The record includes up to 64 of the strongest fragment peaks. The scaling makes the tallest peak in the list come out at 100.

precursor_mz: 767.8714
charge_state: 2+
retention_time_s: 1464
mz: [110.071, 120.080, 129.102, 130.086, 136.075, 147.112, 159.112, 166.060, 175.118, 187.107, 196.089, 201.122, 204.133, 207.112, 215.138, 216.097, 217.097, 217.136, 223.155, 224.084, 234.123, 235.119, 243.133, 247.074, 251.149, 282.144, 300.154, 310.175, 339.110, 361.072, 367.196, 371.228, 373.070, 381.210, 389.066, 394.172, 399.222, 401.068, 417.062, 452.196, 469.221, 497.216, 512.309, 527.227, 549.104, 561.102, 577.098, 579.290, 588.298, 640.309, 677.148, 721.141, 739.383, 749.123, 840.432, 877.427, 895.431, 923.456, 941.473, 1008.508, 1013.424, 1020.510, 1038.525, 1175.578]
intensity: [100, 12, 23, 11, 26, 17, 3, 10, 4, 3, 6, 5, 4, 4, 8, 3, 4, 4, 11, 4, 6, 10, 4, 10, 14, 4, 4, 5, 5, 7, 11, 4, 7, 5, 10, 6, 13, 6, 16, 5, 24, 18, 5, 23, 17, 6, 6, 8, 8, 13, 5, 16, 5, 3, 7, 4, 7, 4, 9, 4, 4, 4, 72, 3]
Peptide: MDIHPTTVIC(cam)GYK (0.99)
Modifications: carbamidomethylation on C10
Chemical formula: C67H107N17O20S2
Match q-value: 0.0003
From protein: T-complex protein 1 subunit alpha (PF3D7_1132200, Q8II43)
Protein's organism: Plasmodium falciparum
Order not shown by the fragments: M1-D2
Peak annotations: 110.071 is H immonium, 1038.525 is y9, 136.075 is Y immonium, 469.221 is a4, 527.227 is y4, 129.102 is y1-18, 497.216 is b4, 147.112 is y1, 251.149 is IH internal, 640.309 is y5, 399.222 is PTTV internal, 223.155 is IH-28 internal, 367.196 is y3, 130.086 is y1-17, 235.119 is HP internal, 247.074 is b2, 941.473 is y8, 579.290 is y10-18^2, 588.298 is y10^2, 840.432 is y7, 895.431 is b8, 512.309 is PTTVI internal, 739.383 is y6, 310.175 is y2, 201.122 is TV internal, 1020.510 is y9-18, 282.144 is PTT-18 internal, 300.154 is PTT internal, 877.427 is b8-18, 923.456 is y8-18, 1008.508 is b9, 1175.578 is y10

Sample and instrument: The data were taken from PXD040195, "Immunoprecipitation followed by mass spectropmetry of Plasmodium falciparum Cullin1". This one is from Plasmodium falciparum 3D7. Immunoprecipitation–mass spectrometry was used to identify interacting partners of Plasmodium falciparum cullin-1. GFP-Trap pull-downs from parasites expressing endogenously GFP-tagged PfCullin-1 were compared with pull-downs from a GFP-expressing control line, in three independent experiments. Saponin-isolated parasites lysed in NP-40 buffer; GFP-Trap immunoprecipitation; SDS elution, short SDS-PAGE stacking, in-gel trypsin digestion; LC-MS/MS on Q Exactive HF with HCD fragmentation. Sample details: material: parasite lysate (asexual erythrocytic stages); genotype: GFP-expressing control; treatment: GFP-Trap immunoprecipitation; time: asynchronous culture; medium: RPMI 1640-albumax with human erythrocytes; extract: GFP-Trap eluate, in-gel tryptic digest. The protease here was trypsin. Note that the data were acquired on Q Exactive HF with HCD fragmentation.